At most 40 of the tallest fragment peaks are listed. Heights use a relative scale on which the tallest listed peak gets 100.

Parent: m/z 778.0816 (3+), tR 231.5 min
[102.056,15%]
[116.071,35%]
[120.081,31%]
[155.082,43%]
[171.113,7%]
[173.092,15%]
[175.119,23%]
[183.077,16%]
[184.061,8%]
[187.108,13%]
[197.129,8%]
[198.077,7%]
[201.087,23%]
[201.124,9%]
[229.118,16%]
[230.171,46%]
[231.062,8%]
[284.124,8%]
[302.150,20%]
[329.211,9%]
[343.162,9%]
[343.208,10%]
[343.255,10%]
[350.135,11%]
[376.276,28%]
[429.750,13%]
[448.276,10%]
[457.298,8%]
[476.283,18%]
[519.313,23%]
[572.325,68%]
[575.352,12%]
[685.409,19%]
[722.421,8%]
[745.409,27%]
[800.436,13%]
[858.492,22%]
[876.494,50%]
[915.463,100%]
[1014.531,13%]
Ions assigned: 175.119 is y1 +R, 476.283 is y4 +STL, 575.352 is y5 +V, 722.421 is y6 +F, 876.494 is y8 +PG, 343.255 is b1 +[TMT6plex]-L, 457.298 is b2 +N, 572.325 is b3 +D, 685.409 is b4 +I, 800.436 is b5 +D, 915.463 is b6 +D, 1014.531 is b7 +V, 858.492 is y8-H2O, 429.750 is y8-H2O(2+), 155.082 is int PG, 173.092 is int EA-CO, 183.077 is int EA-H2O, 187.108 is int VS, 201.087 is int EA, 201.124 is int DI-CO, 229.118 is int DI, 231.062 is int DD, 302.150 is int PGF, 343.162 is int NDI, 102.056 is imm. E, 120.081 is imm. F, 230.171 is cleaved tag
Candidate sequences: {"[TMT6plex]-LNDIDDVEAELPGFVSTLR": 0.99}
Modified residues: a TMT 6/10/11-plex tag on the N-terminus
Molecular formula: C100[13C]4H167N24[15N]O35
Theoretical neutral mass: 2331.2161 Da
Precursor mass error: +2.9 ppm
Stretches of unproven order: E8-L11, P12-G13, S16-L18

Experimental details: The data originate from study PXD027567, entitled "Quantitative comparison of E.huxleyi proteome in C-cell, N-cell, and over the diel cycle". In terms of species, the sample is from Emiliania huxleyi. The proteins had been digested by trypsin. The measurements used Q Exactive HF as the mass spectrometer and HCD for fragmentation.